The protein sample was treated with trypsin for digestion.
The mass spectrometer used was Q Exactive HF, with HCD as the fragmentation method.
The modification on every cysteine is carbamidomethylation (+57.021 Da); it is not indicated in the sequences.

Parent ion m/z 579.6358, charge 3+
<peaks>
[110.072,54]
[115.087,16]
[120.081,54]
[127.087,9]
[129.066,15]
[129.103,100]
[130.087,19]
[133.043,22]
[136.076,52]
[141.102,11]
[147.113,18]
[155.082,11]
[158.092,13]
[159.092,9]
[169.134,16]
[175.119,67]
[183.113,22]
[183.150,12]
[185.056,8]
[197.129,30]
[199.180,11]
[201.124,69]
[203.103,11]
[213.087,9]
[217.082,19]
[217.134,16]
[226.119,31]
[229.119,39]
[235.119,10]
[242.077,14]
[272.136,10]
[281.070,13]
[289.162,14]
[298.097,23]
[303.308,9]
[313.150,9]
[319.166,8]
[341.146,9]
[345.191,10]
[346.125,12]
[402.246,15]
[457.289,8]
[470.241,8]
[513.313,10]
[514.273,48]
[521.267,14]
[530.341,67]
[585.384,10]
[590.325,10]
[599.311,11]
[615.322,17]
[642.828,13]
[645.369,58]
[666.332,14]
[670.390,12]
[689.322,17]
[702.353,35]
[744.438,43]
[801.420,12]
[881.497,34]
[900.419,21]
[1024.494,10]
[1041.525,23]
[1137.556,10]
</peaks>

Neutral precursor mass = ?
It is 1735.886 Da, since (m/z − 1.00728) × 3 gives that value.

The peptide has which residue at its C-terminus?
Arginine (R)

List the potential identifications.
(-17.03)-QLLDSGVCHVDKLNR
Certainty: strong

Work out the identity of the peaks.
Imm-H (110.072) | Imm-C(cam) (133.043) | y1-NH3 (158.092) | y1 (175.119) | a2 (197.129) | y2-NH3 (272.136) | y2 (289.162) | y3 (402.246) | y4-NH3 (513.313) | y8++ (521.267) | y4 (530.341) | y10++ (599.311) | y11++ (642.828) | y5 (645.369) | y6 (744.438) | y7 (881.497) | y8-NH3 (1024.494) | y8 (1041.525)